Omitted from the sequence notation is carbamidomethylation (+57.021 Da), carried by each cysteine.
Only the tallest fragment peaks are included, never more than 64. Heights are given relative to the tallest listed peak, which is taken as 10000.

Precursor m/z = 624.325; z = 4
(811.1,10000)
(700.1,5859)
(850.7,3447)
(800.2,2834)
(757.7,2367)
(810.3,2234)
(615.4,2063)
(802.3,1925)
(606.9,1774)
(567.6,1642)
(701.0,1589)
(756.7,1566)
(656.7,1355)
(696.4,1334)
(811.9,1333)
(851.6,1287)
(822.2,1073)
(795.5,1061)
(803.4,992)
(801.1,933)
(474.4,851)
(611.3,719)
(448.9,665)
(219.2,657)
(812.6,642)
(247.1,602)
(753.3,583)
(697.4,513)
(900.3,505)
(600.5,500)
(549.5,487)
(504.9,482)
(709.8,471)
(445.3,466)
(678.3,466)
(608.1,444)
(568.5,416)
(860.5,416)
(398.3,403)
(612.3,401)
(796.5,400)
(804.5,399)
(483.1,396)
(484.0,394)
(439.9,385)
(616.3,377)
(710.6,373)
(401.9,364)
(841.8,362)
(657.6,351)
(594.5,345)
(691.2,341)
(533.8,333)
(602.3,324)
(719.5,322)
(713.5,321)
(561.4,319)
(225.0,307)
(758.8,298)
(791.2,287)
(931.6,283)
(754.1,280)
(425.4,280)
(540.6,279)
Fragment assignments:
225.0 b2
425.4 y3
567.6 y15^3
606.9 y10^2
656.7 y11^2
696.4 b7
697.4 b7 M+1
700.1 y12^2
756.7 y13^2
757.7 y21^3
795.5 b8
796.5 b8 M+1
800.2 y14^2
850.7 y15^2
Plausible peptides:
- SHDALTAVTSLSVDK(ac)TSGEKHLR, probability 65%
- SHDALTAVTSLSVDKTSGEK(ac)HLR, probability 30%
The peaks do not settle the modification site.
Precursor neutral mass: 2493.271 Da

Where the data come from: Proteolytic enzyme: trypsin. The mass spectrometer used was LTQ Orbitrap Elite, with CID as the fragmentation method. Fragment masses are of low resolution, good to about 0.5 m/z.